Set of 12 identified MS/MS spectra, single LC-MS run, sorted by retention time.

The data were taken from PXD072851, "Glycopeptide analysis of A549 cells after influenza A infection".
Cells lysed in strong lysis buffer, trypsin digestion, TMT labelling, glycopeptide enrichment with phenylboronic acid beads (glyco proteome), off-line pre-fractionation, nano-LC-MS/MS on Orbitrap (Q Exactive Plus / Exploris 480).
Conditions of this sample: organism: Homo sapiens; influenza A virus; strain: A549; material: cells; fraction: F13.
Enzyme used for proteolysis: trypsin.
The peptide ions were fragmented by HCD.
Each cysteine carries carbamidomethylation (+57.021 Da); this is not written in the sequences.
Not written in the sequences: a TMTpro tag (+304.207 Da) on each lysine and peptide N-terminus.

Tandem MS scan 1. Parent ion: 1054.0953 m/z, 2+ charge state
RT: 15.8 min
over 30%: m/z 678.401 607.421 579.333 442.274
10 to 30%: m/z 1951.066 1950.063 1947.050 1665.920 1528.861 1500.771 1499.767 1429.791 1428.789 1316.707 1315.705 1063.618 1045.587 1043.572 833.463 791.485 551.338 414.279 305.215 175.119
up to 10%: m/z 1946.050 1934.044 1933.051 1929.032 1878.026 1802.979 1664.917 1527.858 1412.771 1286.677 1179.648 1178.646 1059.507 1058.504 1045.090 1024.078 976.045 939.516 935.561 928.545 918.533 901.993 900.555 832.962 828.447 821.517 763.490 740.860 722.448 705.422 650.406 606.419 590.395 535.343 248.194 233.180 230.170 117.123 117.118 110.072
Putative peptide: HHVLHDQNVDKR isolated at M+1 (99%)
Explained intensity: 81%
Species: Homo sapiens
Observed mass: 2106.176 Da (M+1 peak)
Order not fixed by the main ion series: none
Labelled peaks:
- immonium H, 110.072
- y1, 175.119
- cleaved tag, 305.215
- a1, 414.279
- b1, 442.274
- a2, 551.338
- b2, 579.333
- y2-NH3, 590.395
- y2, 607.421
- a3, 650.406
- b3, 678.401
- y3-NH3, 705.422
- y3, 722.448
- a4, 763.490
- b4, 791.485
- y4, 821.517
- y11++, 832.962
- y11++ isotope, 833.463
- a5, 900.555
- y5-NH3, 918.533
- b5, 928.545
- y5, 935.561
- b6, 1043.572
- prec-NH3++, 1045.090
- prec-NH3++ isotope, 1045.587
- y6, 1063.618
- y7, 1178.646
- y7 isotope, 1179.648
- y8, 1315.705
- y8 isotope, 1316.707
- y9, 1428.789
- y9 isotope, 1429.791
- b10, 1499.767
- b10 isotope, 1500.771
- y10, 1527.858
- y10 isotope, 1528.861
- y11, 1664.917
- y11 isotope, 1665.920

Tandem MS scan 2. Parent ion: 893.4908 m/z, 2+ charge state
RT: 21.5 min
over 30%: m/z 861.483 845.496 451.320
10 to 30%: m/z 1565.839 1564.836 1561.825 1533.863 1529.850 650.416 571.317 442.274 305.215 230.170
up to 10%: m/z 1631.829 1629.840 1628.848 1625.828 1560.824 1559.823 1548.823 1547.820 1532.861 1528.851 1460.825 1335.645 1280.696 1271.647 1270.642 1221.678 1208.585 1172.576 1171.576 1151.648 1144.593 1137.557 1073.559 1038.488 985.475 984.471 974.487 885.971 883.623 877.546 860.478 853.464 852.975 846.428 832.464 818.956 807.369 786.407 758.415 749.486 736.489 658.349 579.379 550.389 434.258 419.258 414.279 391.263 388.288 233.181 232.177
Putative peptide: HESQM[+15.9949]DSVVK isolated at M+2 (90%)
Explained intensity: 22%
Species: Homo sapiens
Observed mass: 1784.967 Da (M+2 peak)
Order not fixed by the main ion series: M5-D6, S7-V8
Labelled peaks:
- cleaved tag, 305.215
- a1, 414.279
- b1, 442.274
- y1, 451.320
- y2, 550.389
- b2, 571.317
- b3, 658.349
- y4, 736.489
- a4, 758.415
- b4, 786.407
- prec-CH4SO++, 860.478
- b6-CH4SO, 984.471
- b6-CH4SO isotope, 985.475

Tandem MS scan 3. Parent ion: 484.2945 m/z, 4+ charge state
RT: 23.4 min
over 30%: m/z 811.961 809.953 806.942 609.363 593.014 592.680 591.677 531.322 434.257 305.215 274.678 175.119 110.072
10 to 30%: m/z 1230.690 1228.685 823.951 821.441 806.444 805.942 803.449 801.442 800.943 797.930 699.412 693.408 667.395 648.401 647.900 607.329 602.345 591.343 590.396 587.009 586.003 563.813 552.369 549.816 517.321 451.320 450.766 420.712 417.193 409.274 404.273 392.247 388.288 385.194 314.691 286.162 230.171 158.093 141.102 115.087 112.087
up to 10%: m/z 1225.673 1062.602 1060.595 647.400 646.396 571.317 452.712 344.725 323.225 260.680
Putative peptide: SRPAPSPESIKR isolated at M+1 (99%)
Explained intensity: 33%
Species: Homo sapiens
Observed mass: 1933.149 Da (M+1 peak)
Order not fixed by the main ion series: P3-A4, P5-S6, P7-E8, I10-K11
Labelled peaks:
- immonium R-NH3, 112.087
- y1-NH3, 158.093
- y1, 175.119
- b2++, 274.678
- cleaved tag, 305.215
- b3-NH3++, 314.691
- b1, 392.247
- y4++, 404.273
- b6++, 450.766
- y6++, 517.321
- b2-NH3, 531.322
- b8++, 563.813
- y2-NH3, 590.396
- b9++, 607.329
- y8++, 609.363
- y10++, 693.408
- b4-NH3, 699.412

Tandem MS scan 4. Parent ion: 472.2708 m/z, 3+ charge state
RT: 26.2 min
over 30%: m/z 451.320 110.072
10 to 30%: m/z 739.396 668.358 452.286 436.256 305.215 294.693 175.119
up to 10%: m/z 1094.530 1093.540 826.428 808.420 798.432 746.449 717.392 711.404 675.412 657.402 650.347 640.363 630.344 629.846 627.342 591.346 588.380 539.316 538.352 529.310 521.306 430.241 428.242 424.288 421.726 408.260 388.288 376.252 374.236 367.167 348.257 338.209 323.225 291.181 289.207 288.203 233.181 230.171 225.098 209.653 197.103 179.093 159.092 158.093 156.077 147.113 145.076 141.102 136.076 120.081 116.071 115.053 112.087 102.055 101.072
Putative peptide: FSEASHK isolated at M+1 (99%)
Explained intensity: 66%
Species: Homo sapiens
Observed mass: 1413.791 Da (M+1 peak)
Order not fixed by the main ion series: none
Labelled peaks:
- immonium E, 102.055
- immonium H, 110.072
- immonium F, 120.081
- int. SH-CO, 197.103
- int. SH, 225.098
- y2++, 294.693
- cleaved tag, 305.215
- y3++, 338.209
- a1, 424.288
- y1, 451.320
- b1, 452.286
- b2-H2O, 521.306
- b2, 539.316
- y2, 588.380
- a3, 640.363
- b3-H2O, 650.347
- y3-H2O, 657.402
- b3, 668.358
- y3, 675.412
- a4, 711.404
- b4, 739.396
- y4, 746.449
- a5, 798.432
- b5-H2O, 808.420
- b5, 826.428

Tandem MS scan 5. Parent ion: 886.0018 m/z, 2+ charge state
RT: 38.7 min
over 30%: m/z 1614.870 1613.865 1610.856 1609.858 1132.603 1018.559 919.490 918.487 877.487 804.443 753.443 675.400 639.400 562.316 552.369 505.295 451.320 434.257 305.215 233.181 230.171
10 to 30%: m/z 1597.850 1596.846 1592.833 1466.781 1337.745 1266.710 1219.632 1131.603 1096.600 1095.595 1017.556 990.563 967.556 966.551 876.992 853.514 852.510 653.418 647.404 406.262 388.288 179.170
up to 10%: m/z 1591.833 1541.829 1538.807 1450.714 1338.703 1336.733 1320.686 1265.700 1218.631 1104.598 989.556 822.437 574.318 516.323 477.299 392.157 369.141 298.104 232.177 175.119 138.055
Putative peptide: EAGIENVNSTK isolated at M+1 (99%)
Explained intensity: 63%
Species: Homo sapiens
Observed mass: 1769.989 Da (M+1 peak)
Order not fixed by the main ion series: none
Labelled peaks:
- cleaved tag, 305.215
- a1, 406.262
- b1, 434.257
- y1, 451.320
- a2, 477.299
- b2, 505.295
- y2, 552.369
- b3, 562.316
- y3, 639.400
- a4, 647.404
- b4, 675.400
- y4, 753.443
- b5, 804.443
- y5, 852.510
- y5 isotope, 853.514
- prec-NH3++, 876.992
- prec-NH3++ isotope, 877.487
- b6, 918.487
- b6 isotope, 919.490
- y6, 966.551
- y6 isotope, 967.556
- a7, 989.556
- a7 isotope, 990.563
- b7, 1017.556
- b7 isotope, 1018.559
- y7, 1095.595
- y7 isotope, 1096.600
- b8, 1131.603
- b8 isotope, 1132.603
- b9, 1218.631
- b9 isotope, 1219.632
- y9, 1265.700
- y9 isotope, 1266.710
- y10, 1336.733
- y10 isotope, 1337.745

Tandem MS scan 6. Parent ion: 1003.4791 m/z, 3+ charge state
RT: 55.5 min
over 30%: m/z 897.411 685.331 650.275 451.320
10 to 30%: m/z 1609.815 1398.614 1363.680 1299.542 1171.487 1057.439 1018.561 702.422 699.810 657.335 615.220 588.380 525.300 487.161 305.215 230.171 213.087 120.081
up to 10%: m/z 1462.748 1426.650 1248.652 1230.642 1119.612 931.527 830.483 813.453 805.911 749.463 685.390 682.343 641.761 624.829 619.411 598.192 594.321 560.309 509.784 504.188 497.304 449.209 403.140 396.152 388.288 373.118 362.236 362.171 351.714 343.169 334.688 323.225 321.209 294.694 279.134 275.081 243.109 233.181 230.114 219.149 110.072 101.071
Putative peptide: GYCPDCNQVFVDETSTQNHK isolated at M+1 (99%)
Explained intensity: 78%
Species: Homo sapiens
Observed mass: 3007.415 Da (M+1 peak)
Order not fixed by the main ion series: P4-D5
Labelled peaks:
- immonium Q, 101.071
- immonium H, 110.072
- immonium F, 120.081
- int. PD, 213.087
- int. TQ, 230.114
- int. NQ, 243.109
- int. CN, 275.081
- y2++, 294.694
- cleaved tag, 305.215
- y3++, 351.714
- int. FVD, 362.171
- b1, 362.236
- int. CPD, 373.118
- int. CNQ, 403.140
- y1, 451.320
- int. PDCN, 487.161
- a2, 497.304
- y6++, 509.784
- b2, 525.300
- y7++, 560.309
- y2, 588.380
- int. PDCNQ, 615.220
- y8++, 624.829
- a3, 657.335
- y9++, 682.343
- b3, 685.331
- y3-NH3, 685.390
- y3, 702.422
- y4-NH3, 813.453
- y4, 830.483
- b5, 897.411
- y5, 931.527
- y6, 1018.561
- b6, 1057.439
- y7, 1119.612
- b7, 1171.487
- y8-H2O, 1230.642
- y8, 1248.652
- b8, 1299.542
- y9, 1363.680
- b9, 1398.614
- y10, 1462.748
- y11, 1609.815

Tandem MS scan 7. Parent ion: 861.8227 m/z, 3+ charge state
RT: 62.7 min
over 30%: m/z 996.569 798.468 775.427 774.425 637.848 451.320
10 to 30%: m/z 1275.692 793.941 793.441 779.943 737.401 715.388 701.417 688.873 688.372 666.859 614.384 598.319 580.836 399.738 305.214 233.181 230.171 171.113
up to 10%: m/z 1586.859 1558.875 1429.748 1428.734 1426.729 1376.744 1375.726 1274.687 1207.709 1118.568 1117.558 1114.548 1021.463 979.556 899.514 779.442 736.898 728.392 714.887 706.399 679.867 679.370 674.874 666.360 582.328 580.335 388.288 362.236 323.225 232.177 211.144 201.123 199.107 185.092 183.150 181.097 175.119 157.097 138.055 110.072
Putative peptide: GKYSDDTPLPTPSYK isolated at M+2 (99%)
Explained intensity: 58%
Species: Homo sapiens
Observed mass: 2582.446 Da (M+2 peak)
Order not fixed by the main ion series: K2-D5
Labelled peaks:
- int. PS-CO, 157.097
- int. TP-CO, 171.113
- int. TP-H2O, 181.097
- int. PL-CO, 183.150
- int. PS, 185.092
- int. TP, 199.107
- int. PL, 211.144
- cleaved tag, 305.214
- b1, 362.236
- y4++, 399.738
- y1, 451.320
- b5++, 580.335
- b5++ isotope, 580.836
- y2, 614.384
- b6++, 637.848
- b7-H2O++, 679.370
- b7-H2O++ isotope, 679.867
- b7++, 688.372
- b7++ isotope, 688.873
- y3, 701.417
- b8-NH3++, 728.392
- b8++, 736.898
- b8++ isotope, 737.401
- b9++, 793.441
- b9++ isotope, 793.941
- y4, 798.468
- y5, 899.514
- y6, 996.569
- b6, 1274.687
- b6 isotope, 1275.692
- b7, 1375.726

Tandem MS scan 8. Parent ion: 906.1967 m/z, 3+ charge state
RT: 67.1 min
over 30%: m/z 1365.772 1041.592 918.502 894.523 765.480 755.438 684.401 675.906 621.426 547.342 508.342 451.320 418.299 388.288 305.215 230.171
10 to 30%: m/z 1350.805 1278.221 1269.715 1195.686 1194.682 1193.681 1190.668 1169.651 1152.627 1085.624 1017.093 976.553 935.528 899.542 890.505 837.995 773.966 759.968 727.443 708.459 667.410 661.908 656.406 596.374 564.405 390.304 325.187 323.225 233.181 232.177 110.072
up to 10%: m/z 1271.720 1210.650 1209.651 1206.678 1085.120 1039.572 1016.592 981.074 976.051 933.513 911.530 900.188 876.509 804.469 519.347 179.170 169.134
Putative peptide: LEHAYKPVQFEGSLGK isolated at M+1 (99%)
Explained intensity: 74%
Species: Homo sapiens
Observed mass: 2715.568 Da (M+1 peak)
Order not fixed by the main ion series: P7-V8
Labelled peaks:
- immonium H, 110.072
- cleaved tag, 305.215
- int. PVQ, 325.187
- a1, 390.304
- b1, 418.299
- y1, 451.320
- y2, 508.342
- a2, 519.347
- b2, 547.342
- int. YK, 596.374
- y3, 621.426
- a3, 656.406
- int. AYK, 667.410
- b6++, 675.906
- b3, 684.401
- y4, 708.459
- a4, 727.443
- b4, 755.438
- y5, 765.480
- b8++, 773.966
- int. HAYK, 804.469
- b9++, 837.995
- y6-H2O, 876.509
- a5, 890.505
- y6, 894.523
- y11++, 899.542
- prec-NH3+++, 900.188
- b10++, 911.530
- b5, 918.502
- b11++, 976.051
- b11++ isotope, 976.553
- y12++, 981.074
- y13++, 1016.592
- y13++ isotope, 1017.093
- b13-NH3++, 1039.572
- y7, 1041.592
- y14++, 1085.120
- y14++ isotope, 1085.624
- y8-NH3, 1152.627
- y8, 1169.651
- b6, 1350.805
- y10, 1365.772

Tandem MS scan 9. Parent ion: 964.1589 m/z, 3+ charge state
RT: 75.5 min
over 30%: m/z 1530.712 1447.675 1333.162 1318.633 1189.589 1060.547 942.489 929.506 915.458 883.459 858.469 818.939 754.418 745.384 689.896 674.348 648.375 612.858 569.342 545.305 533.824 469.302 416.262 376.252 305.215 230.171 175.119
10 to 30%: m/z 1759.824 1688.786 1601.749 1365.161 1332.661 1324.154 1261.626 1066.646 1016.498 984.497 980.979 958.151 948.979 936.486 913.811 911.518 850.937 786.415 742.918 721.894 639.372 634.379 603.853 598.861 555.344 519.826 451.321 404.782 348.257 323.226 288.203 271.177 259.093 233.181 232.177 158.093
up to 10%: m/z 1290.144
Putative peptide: AKEEASAM[+15.9949]EEEMALAEEQLR isolated at M+1 (99%)
Explained intensity: 71%
Species: Homo sapiens
Observed mass: 2889.455 Da (M+1 peak)
Order not fixed by the main ion series: none
Labelled peaks:
- y1-NH3, 158.093
- y1, 175.119
- int. EE, 259.093
- y2-NH3, 271.177
- y2, 288.203
- cleaved tag, 305.215
- a1, 348.257
- b1, 376.252
- b2++, 404.782
- y3, 416.262
- b3++, 469.302
- b4++, 533.824
- y4, 545.305
- b5++, 569.342
- b6-H2O++, 603.853
- b6++, 612.858
- b7-H2O++, 639.372
- b7++, 648.375
- y5, 674.348
- b8++, 721.894
- y6, 745.384
- b9++, 786.415
- b10++, 850.937
- y7, 858.469
- b11++, 915.458
- y8, 929.506
- prec-CH4SO+++, 942.489
- prec-NH3+++, 958.151
- b12++, 980.979
- b13++, 1016.498
- y9, 1060.547
- b4, 1066.646
- y10, 1189.589
- y11, 1318.633
- y12, 1447.675
- y13-CH4SO, 1530.712
- y14-CH4SO, 1601.749
- y15-CH4SO, 1688.786
- y16-CH4SO, 1759.824

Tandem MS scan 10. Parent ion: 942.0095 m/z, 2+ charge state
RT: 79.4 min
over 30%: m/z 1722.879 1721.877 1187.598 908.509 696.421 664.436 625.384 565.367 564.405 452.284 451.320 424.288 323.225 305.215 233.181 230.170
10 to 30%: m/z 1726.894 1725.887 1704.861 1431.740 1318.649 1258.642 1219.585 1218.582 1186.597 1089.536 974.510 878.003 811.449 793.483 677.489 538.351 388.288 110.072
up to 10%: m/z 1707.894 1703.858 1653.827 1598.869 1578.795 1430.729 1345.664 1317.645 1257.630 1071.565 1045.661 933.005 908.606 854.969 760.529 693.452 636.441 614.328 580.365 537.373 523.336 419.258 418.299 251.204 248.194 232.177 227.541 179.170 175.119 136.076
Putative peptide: FLVEDYDASSK isolated at M+1 (99%)
Explained intensity: 61%
Species: Homo sapiens
Observed mass: 1882.004 Da (M+1 peak)
Order not fixed by the main ion series: none
Labelled peaks:
- immonium Y, 136.076
- cleaved tag, 305.215
- a1, 424.288
- y1, 451.320
- b1, 452.284
- a2, 537.373
- y2, 538.351
- b2, 565.367
- y3, 625.384
- a3, 636.441
- b3, 664.436
- y4, 696.421
- b4, 793.483
- y5, 811.449
- b5, 908.509
- prec-NH3++, 933.005
- y6, 974.510
- b6, 1071.565
- y7, 1089.536
- b7, 1186.597
- b7 isotope, 1187.598
- y8, 1218.582
- y8 isotope, 1219.585
- b8, 1257.630
- b8 isotope, 1258.642
- y9, 1317.645
- y9 isotope, 1318.649
- y10, 1430.729
- y10 isotope, 1431.740

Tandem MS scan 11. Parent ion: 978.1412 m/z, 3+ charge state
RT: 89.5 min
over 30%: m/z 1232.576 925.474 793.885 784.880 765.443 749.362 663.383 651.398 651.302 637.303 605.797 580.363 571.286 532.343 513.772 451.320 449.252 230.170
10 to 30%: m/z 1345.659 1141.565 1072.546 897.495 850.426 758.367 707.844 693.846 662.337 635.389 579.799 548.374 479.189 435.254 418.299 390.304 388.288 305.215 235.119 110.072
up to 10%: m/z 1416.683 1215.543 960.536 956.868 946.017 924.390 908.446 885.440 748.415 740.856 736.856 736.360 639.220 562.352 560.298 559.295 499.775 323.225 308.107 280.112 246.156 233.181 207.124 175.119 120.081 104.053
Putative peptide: INMPHEDCITALCFCNAEK isolated at M+1 (99%)
Explained intensity: 77%
Species: Homo sapiens
Observed mass: 2931.402 Da (M+1 peak)
Order not fixed by the main ion series: P4-H5
Labelled peaks:
- immonium M, 104.053
- immonium H, 110.072
- immonium F, 120.081
- int. PH-CO, 207.124
- int. PH, 235.119
- int. CF-CO, 280.112
- cleaved tag, 305.215
- int. CF, 308.107
- a1, 390.304
- b1, 418.299
- b5++, 449.252
- y1, 451.320
- int. PHED, 479.189
- b6++, 513.772
- b2, 532.343
- y2-H2O, 562.352
- b7++, 571.286
- y2, 580.363
- a3, 635.389
- int. PHEDC, 639.220
- b8++, 651.302
- y3, 651.398
- b3, 663.383
- b9++, 707.844
- y4-NH3, 748.415
- b10-H2O++, 749.362
- b10++, 758.367
- y4, 765.443
- b11-H2O++, 784.880
- b11++, 793.885
- b12++, 850.426
- b5, 897.495
- y5-NH3, 908.446
- y5, 925.474
- y6, 1072.546
- b7, 1141.565
- y7-NH3, 1215.543
- y7, 1232.576
- y8, 1345.659
- y9, 1416.683

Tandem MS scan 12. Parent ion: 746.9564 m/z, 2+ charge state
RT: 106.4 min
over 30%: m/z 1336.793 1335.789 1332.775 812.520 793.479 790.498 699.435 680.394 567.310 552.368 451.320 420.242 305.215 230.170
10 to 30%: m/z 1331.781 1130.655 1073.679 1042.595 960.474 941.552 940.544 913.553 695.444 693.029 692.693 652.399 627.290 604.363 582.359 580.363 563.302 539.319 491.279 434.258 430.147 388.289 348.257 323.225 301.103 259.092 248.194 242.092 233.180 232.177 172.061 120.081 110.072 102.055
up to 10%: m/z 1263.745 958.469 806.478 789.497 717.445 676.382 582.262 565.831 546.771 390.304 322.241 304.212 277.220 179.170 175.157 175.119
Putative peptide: DFILFTK isolated at M+1 (99%)
Explained intensity: 46%
Observed mass: 1491.898 Da (M+1 peak)
Order not fixed by the main ion series: none
Labelled peaks:
- immonium F, 120.081
- cleaved tag, 305.215
- b1, 420.242
- y1, 451.320
- a2, 539.319
- y2, 552.368
- b2, 567.310
- a3, 652.399
- b3, 680.394
- y3, 699.435
- b4, 793.479
- y4, 812.520
- b5, 940.544
- b5 isotope, 941.552